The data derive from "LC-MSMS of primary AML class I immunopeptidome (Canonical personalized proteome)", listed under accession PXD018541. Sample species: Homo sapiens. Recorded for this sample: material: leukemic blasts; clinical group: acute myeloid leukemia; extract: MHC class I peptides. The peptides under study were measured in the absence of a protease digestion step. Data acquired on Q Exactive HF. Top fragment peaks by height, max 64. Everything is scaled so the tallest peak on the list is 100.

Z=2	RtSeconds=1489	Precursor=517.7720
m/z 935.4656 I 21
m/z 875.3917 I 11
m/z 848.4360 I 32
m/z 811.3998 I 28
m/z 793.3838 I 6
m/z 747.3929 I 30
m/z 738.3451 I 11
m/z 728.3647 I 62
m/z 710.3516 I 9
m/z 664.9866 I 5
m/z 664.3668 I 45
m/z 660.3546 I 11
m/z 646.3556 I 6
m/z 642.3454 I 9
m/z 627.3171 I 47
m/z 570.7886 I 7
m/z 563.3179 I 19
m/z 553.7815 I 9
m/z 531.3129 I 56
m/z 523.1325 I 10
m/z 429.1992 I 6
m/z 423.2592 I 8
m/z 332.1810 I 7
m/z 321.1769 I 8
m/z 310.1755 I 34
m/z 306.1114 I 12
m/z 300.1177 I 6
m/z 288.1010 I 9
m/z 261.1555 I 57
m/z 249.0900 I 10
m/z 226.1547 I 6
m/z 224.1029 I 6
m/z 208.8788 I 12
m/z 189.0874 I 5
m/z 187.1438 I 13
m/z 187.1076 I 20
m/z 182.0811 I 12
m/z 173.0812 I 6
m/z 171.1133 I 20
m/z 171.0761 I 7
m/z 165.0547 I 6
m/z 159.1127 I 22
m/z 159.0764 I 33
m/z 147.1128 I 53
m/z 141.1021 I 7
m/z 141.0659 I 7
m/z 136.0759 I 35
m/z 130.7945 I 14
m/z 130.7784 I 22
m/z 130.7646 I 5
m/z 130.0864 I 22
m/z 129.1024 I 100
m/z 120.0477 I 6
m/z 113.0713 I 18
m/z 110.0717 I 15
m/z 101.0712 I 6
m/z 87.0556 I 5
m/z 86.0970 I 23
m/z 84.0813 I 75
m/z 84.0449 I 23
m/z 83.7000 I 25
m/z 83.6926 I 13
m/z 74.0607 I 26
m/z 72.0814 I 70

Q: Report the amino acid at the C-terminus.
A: Lysine, i.e. K.

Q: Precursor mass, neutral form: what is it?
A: 1033.529 Da, obtained as 2 × (m/z − 1.00728).

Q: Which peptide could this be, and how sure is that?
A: VSTSEPLSSK
Match confidence: 99%

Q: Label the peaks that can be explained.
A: {"immonium V": 72.0814, "immonium T": 74.0607, "immonium E-H2O": 84.0449, "immonium K-NH3": 84.0813, "immonium L/I": 86.0970, "y1-H2O": 129.1024, "y1-NH3": 130.0864, "y1": 147.1128, "a2": 159.1127, "b2": 187.1076, "y3": 321.1769, "y5": 531.3129, "y6-H2O": 642.3454, "y6": 660.3546, "y7": 747.3929, "y8": 848.4360, "y9": 935.4656}